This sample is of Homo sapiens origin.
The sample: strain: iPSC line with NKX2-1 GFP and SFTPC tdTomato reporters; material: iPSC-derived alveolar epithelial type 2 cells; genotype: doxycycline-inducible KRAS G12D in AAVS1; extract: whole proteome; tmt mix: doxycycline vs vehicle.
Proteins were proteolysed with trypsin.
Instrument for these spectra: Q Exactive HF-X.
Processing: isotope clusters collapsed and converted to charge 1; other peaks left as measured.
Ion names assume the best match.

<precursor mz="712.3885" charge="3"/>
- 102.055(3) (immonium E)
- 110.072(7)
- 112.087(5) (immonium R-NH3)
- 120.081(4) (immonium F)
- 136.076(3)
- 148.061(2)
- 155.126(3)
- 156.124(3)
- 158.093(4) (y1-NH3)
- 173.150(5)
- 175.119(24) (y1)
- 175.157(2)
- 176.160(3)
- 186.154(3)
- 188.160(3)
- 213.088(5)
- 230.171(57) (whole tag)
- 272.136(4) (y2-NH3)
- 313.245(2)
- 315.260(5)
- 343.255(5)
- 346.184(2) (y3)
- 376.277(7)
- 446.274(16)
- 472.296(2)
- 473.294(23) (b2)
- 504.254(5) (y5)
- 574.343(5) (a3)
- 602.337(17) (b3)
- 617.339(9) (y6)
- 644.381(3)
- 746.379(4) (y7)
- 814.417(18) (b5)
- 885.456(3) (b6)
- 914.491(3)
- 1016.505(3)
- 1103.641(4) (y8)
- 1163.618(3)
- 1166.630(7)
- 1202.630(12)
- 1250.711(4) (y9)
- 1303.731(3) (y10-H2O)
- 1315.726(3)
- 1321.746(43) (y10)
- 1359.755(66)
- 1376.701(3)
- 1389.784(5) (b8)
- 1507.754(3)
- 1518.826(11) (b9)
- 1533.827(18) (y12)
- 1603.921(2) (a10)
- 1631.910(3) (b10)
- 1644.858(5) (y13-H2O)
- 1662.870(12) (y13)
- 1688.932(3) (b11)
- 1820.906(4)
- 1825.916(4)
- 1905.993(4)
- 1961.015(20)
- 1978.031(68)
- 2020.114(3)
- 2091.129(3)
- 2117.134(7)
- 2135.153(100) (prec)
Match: [TMT6plex]-KDEPDAFK[TMT6plex]ELGTGNR
Confidence in the match: 0.90
Alternative assignments: K[TMT6plex]DEPDAFK[TMT6plex]ELGTGNR, probability 0.10
Too few site-determining ions to place the modification firmly.
Modified residues: a TMT 6/10/11-plex tag on the N-terminus and a TMT 6/10/11-plex tag on K8
Formula: C87[13C]8H153N23[15N]2O30
Calculated mass: 2134.1424 Da
Precursor error: +0.6 ppm
Backbone bonds with an ion: 11 of 14
Source protein: Prolyl 4-hydroxylase subunit alpha-1 (P4HA1, P13674)
Residues: 435-449
Order not shown by the fragments: K1-D2, P4-D5, G13-N14